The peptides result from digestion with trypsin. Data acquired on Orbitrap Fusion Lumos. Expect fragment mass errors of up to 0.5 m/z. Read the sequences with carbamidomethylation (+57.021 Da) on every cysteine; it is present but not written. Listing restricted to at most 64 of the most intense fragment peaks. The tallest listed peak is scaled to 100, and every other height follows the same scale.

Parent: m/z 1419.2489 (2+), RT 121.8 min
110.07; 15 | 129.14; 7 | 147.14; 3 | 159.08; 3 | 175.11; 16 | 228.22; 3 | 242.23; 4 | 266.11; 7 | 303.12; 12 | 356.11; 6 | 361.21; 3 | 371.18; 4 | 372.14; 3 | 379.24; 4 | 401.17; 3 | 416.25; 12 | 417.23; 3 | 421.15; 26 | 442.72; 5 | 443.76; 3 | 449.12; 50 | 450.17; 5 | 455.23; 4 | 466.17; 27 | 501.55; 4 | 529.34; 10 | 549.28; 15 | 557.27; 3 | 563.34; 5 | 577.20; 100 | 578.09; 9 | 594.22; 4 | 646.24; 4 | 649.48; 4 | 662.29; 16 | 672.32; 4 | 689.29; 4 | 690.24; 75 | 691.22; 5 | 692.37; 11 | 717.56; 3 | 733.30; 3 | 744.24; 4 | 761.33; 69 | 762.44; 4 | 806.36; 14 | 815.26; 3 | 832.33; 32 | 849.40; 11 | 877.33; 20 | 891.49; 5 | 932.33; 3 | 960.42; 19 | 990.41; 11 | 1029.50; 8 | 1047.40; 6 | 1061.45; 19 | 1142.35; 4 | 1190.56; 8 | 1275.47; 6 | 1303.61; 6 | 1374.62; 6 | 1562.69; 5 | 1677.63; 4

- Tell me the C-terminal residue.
  Arginine [R].

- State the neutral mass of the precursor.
  2836.483 Da, i.e. (m/z − 1.00728) × 2.

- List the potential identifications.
  (-17.03)-QSLHQLAAQSLDTSALEALANYIIQR
Match probability: 99%

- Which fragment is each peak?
  m/z 175.11: y1
m/z 303.12: y2
m/z 416.25: y3
m/z 529.34: y4
m/z 692.37: y5
m/z 806.36: y6
m/z 877.33: y7
m/z 990.41: y8
m/z 1061.45: y9
m/z 1190.56: y10
m/z 1303.61: y11
m/z 1374.62: y12
m/z 1562.69: y14
m/z 449.12: b4
m/z 577.20: b5
m/z 690.24: b6
m/z 761.33: b7
m/z 832.33: b8
m/z 960.42: b9
m/z 1047.40: b10
m/z 1275.47: b12
m/z 672.32: b6-H2O
m/z 744.24: b7-NH3
m/z 815.26: b8-NH3
m/z 1029.50: b10-H2O
m/z 421.15: a4
m/z 549.28: a5
m/z 662.29: a6
m/z 733.30: a7
m/z 932.33: a9
m/z 110.07: imm. H
m/z 417.23: y3 isotope
m/z 450.17: b4 isotope
m/z 578.09: b5 isotope
m/z 691.22: b6 isotope
m/z 762.44: b7 isotope

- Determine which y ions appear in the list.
  y1, y2, y3, y4, y5, y6, y7, y8, y9, y10, y11, y12 and y14.

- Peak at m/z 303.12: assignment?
  The peak at m/z 303.12 is the ion y2, which here means the last 2 residues (QR), charge 1+.

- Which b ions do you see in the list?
  b4, b5, b6, b7, b8, b9, b10 and b12.

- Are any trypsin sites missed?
  None.